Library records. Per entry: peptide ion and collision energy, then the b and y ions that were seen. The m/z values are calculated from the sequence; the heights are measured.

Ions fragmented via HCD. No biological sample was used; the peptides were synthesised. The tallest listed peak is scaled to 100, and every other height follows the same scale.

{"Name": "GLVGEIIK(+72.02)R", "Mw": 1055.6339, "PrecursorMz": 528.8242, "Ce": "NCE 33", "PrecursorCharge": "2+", "mz_array": [171.113, 175.119, 301.205, 327.203, 375.235, 441.768, 456.245, 488.319, 569.329, 601.403, 730.446, 882.529], "intensity_array": [10, 23, 1, 11, 13, 1, 6, 29, 2, 46, 100, 2], "label": ["b2", "y1", "y4^2", "b4", "y2", "b8^2", "b5", "y3", "b6", "y4", "y5", "b8"]}

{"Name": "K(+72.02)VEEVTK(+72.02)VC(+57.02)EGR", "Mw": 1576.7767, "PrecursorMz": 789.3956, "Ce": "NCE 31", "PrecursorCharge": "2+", "mz_array": [175.119, 232.140, 300.192, 361.183, 429.234, 529.292, 558.277, 639.803, 657.345, 673.829, 758.393, 958.509, 1057.578], "intensity_array": [27, 27, 100, 13, 51, 8, 45, 3, 8, 5, 14, 2, 1], "label": ["y1", "y2", "b2", "y3", "b3", "b8^2", "b4", "y10^2", "b5", "b10^2", "b6", "b7", "b8"]}

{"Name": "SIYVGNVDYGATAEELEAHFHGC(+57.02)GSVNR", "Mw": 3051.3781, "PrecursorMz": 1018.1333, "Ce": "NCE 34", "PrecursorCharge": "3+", "mz_array": [175.119, 201.123, 289.162, 364.187, 375.172, 463.255, 475.262, 532.284, 585.765, 685.805, 692.314, 733.388, 742.347, 749.336, 806.868, 871.389, 886.395, 906.908, 957.432, 992.950, 1021.461, 1033.463, 1068.500, 1102.993, 1160.506, 1170.522, 1210.040, 1241.559, 1295.572, 1345.107, 1370.602, 1426.638, 1483.686, 1612.729, 1741.771, 1812.808, 1913.856], "intensity_array": [38, 100, 11, 100, 5, 9, 11, 18, 8, 7, 16, 9, 8, 83, 10, 8, 98, 15, 27, 17, 49, 83, 7, 58, 69, 78, 13, 57, 54, 12, 40, 8, 28, 10, 13, 11, 10], "label": ["y1", "b2", "y2", "b3", "y7^2", "b4", "y4", "y5", "y10^2", "y12^2", "y6", "b7", "y13^2", "y7", "y14^2", "y15^2", "y8", "y16^2", "y17^2", "y18^2", "y19^2", "y9", "b10", "y20^2", "y21^2", "y10", "y22^2", "y11", "y24^2", "y25^2", "y12", "y26^2", "y13", "y14", "y15", "y16", "y17"]}

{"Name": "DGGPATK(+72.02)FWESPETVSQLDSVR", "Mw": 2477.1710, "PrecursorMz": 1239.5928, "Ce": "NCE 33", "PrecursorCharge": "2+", "mz_array": [175.119, 230.077, 274.187, 327.130, 361.219, 398.167, 476.246, 499.215, 589.330, 699.331, 717.389, 804.421, 846.399, 903.489, 1004.537, 1230.632, 1317.664, 1446.707, 1632.786, 1779.855, 1979.971], "intensity_array": [43, 4, 8, 9, 80, 19, 13, 13, 15, 13, 6, 41, 7, 12, 20, 96, 100, 55, 60, 41, 8], "label": ["y1", "b3", "y2", "b4", "y3", "b5", "y4", "b6", "y5", "b7", "y6", "y7", "b8", "y8", "y9", "y11", "y12", "y13", "y14", "y15", "y16"]}

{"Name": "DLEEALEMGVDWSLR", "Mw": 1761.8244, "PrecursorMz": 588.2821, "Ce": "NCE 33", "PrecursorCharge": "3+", "mz_array": [175.119, 229.118, 288.203, 358.161, 375.235, 487.203, 558.241, 561.314, 671.325, 676.341, 775.410, 800.367, 832.431, 963.472, 988.429, 1092.514, 1205.598, 1276.635], "intensity_array": [18, 23, 7, 12, 31, 12, 27, 74, 13, 100, 19, 12, 74, 29, 2, 13, 6, 3], "label": ["y1", "b2", "y2", "b3", "y3", "b4", "b5", "y4", "b6", "y5", "y6", "b7", "y7", "y8", "b9", "y9", "y10", "y11"]}

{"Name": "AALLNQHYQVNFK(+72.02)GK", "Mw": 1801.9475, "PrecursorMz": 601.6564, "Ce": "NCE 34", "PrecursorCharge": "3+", "mz_array": [143.081, 147.113, 204.134, 256.166, 404.250, 551.319, 569.804, 596.809, 660.838, 665.362, 717.860, 764.430, 774.402, 830.944, 866.462, 892.489, 1055.552, 1192.611], "intensity_array": [70, 40, 69, 66, 62, 36, 14, 60, 6, 68, 83, 48, 100, 43, 13, 45, 91, 46], "label": ["b2", "y1", "y2", "b3", "y3", "y4", "b10^2", "y9^2", "y10^2", "y5", "y11^2", "y6", "y12^2", "y13^2", "y14^2", "y7", "y8", "y9"]}

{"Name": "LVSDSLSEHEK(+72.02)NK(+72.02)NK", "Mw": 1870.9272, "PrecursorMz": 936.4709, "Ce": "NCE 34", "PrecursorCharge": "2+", "mz_array": [147.113, 213.160, 261.156, 300.192, 415.219, 461.272, 502.251, 575.315, 629.307, 685.849, 729.365, 775.431, 830.395, 831.409, 879.929, 904.473, 1041.532, 1097.511, 1170.575, 1257.607, 1297.627, 1370.691, 1411.670, 1457.723, 1659.782], "intensity_array": [27, 60, 84, 25, 17, 41, 36, 47, 24, 24, 49, 62, 91, 30, 21, 79, 100, 24, 47, 77, 32, 25, 42, 27, 59], "label": ["y1", "b2", "y2", "b3", "b4", "y3", "b5", "y4", "y9^2", "y10^2", "y11^2", "y5", "y13^2", "b8", "y14^2", "y6", "y7", "b10", "y8", "y9", "b11", "y10", "b12", "y11", "y13"]}

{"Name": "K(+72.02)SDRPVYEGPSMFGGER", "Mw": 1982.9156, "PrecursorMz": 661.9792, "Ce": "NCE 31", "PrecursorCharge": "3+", "mz_array": [175.119, 181.095, 280.145, 283.140, 288.155, 304.162, 328.672, 348.660, 361.183, 378.206, 403.182, 418.204, 440.703, 459.738, 469.213, 524.259, 552.770, 559.283, 565.273, 601.296, 615.266, 644.812, 696.313, 710.332, 713.327, 755.405, 783.345, 783.867, 848.891, 880.398, 892.407, 905.409, 918.468, 937.420, 1047.510, 1066.462, 1104.532, 1229.526, 1288.617, 1419.657], "intensity_array": [48, 5, 12, 19, 3, 3, 15, 4, 11, 23, 8, 73, 40, 11, 10, 19, 8, 23, 100, 4, 2, 7, 49, 1, 2, 69, 58, 2, 14, 49, 16, 1, 36, 58, 35, 17, 64, 2, 3, 1], "label": ["y1", "y3^2", "b4^2", "y5^2", "b2", "y2", "b5^2", "y6^2", "y3", "b6^2", "b3", "y4", "y8^2", "b7^2", "y9^2", "b8^2", "b9^2", "b4", "y5", "b10^2", "y11^2", "b11^2", "y6", "b12^2", "y13^2", "b6", "y7", "b13^2", "y15^2", "y8", "y16^2", "b16^2", "b7", "y9", "b8", "y10", "b9", "y11", "b11", "b12"]}

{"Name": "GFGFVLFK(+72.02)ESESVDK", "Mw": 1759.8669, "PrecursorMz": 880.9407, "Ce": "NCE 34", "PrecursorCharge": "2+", "mz_array": [147.113, 205.097, 262.119, 262.140, 361.208, 409.187, 448.240, 497.240, 508.255, 570.775, 577.283, 621.340, 627.317, 664.315, 750.385, 778.896, 793.357, 993.474, 1140.542, 1253.626, 1352.694, 1499.742, 1499.763, 1556.784], "intensity_array": [22, 79, 100, 38, 12, 27, 53, 4, 13, 5, 16, 4, 5, 62, 2, 2, 49, 73, 98, 98, 38, 2, 2, 7], "label": ["y1", "b2", "b3", "y2", "y3", "b4", "y4", "y8^2", "b5", "y9^2", "y5", "b6", "y10^2", "y6", "y12^2", "y13^2", "y7", "y8", "y9", "y10", "y11", "b13", "y12", "y13"]}

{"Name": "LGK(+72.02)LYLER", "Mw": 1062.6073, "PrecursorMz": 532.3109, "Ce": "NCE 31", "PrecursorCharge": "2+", "mz_array": [171.113, 175.119, 304.162, 324.192, 371.229, 417.246, 447.258, 475.769, 484.313, 580.309, 647.376, 693.393, 889.503, 893.509, 950.531], "intensity_array": [18, 46, 17, 3, 81, 28, 14, 3, 6, 100, 3, 94, 1, 25, 71], "label": ["b2", "y1", "y2", "b5^2", "b3", "y3", "y6^2", "y7^2", "b4", "y4", "b5", "y5", "b7", "y6", "y7"]}

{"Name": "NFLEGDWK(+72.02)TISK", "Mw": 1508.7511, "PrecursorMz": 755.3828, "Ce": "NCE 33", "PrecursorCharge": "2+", "mz_array": [147.113, 234.145, 262.119, 347.229, 375.203, 448.277, 648.393, 834.472, 949.499, 1006.520, 1135.563, 1248.647], "intensity_array": [26, 41, 93, 17, 82, 55, 30, 41, 15, 89, 100, 71], "label": ["y1", "y2", "b2", "y3", "b3", "y4", "y5", "y6", "y7", "y8", "y9", "y10"]}

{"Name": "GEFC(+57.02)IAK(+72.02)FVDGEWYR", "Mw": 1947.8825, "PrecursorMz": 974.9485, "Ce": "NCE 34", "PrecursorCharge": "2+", "mz_array": [175.119, 187.071, 334.140, 338.182, 494.170, 524.262, 653.304, 710.326, 825.353, 924.421, 1071.489, 1271.605, 1342.643, 1455.727], "intensity_array": [31, 24, 18, 12, 2, 21, 3, 100, 24, 26, 56, 38, 62, 17], "label": ["y1", "b2", "b3", "y2", "b4", "y3", "y4", "y5", "y6", "y7", "y8", "y9", "y10", "y11"]}

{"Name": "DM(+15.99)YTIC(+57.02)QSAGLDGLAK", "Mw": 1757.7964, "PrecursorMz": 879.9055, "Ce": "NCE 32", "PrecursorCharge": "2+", "mz_array": [147.113, 218.150, 263.070, 331.234, 388.255, 426.133, 480.261, 503.282, 527.181, 616.366, 640.265, 673.388, 744.425, 831.457, 928.354, 959.516], "intensity_array": [15, 15, 100, 2, 32, 15, 1, 12, 22, 5, 5, 18, 10, 25, 1, 11], "label": ["y1", "y2", "b2", "y3", "y4", "b3", "y10^2", "y5", "b4", "y6", "b5", "y7", "y8", "y9", "b7", "y10"]}

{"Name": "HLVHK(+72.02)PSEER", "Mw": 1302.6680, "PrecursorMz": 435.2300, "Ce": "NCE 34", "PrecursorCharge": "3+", "mz_array": [175.119, 251.150, 304.162, 309.148, 344.200, 350.219, 409.206, 433.204, 487.278, 520.236, 617.289, 817.405], "intensity_array": [23, 24, 17, 15, 4, 27, 4, 6, 15, 33, 100, 10], "label": ["y1", "b2", "y2", "y5^2", "b5^2", "b3", "y6^2", "y3", "b4", "y4", "y5", "y6"]}